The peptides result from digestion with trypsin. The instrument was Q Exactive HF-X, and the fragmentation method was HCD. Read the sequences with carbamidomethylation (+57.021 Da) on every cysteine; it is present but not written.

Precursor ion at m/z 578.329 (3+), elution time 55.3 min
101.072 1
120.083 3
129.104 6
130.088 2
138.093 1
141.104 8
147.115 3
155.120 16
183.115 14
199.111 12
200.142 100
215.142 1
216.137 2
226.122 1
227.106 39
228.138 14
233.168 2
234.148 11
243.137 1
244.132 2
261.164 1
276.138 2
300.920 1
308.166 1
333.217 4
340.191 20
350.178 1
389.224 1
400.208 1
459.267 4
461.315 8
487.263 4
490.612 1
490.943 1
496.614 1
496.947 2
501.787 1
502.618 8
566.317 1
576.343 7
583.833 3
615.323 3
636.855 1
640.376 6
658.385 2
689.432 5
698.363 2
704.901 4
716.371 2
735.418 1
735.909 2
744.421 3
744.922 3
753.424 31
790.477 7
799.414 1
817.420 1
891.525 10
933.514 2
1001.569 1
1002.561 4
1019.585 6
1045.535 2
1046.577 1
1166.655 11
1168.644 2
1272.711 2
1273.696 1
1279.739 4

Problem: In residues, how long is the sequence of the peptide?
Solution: Number of residues: 15.

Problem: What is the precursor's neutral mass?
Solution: 1731.965 Da, from (m/z − 1.00728) × 3.

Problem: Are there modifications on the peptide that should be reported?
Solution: No, none.

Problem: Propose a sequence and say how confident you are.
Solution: NIPEIFQTTIDKVSK, high

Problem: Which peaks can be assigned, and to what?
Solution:
a2	200.142
int. PE	227.106
y13²⁺	753.424
int. IPE	340.191
b2	228.138
int. PE-CO	199.111
y10	1166.655
y2	234.148
y8	891.525
y13³⁺	502.618
y4	461.315
y5	576.343
y7	790.477
y1-H2O	129.104
y11²⁺	640.376
y9	1019.585
y6	689.432
y11	1279.739
y3	333.217
int. PEIF	487.263
y9-NH3	1002.561
y12²⁺	704.901
int. PEIFQ	615.323
y1	147.115
imm(F)	120.083
y13-H2O²⁺ 13C	744.922
y10²⁺	583.833
y13-H2O²⁺	744.421
int. FQ	276.138
y1-NH3	130.088
int. DK	244.132
int. IF-CO	233.168
y2-H2O	216.137
int. PEIFQT	716.371
y9-H2O	1001.569
int. TI	215.142
y9-NH3²⁺	501.787
int. EI	243.137
b3-NH3	308.166
int. IFQ	389.224
int. IF	261.164
imm(Q)	101.072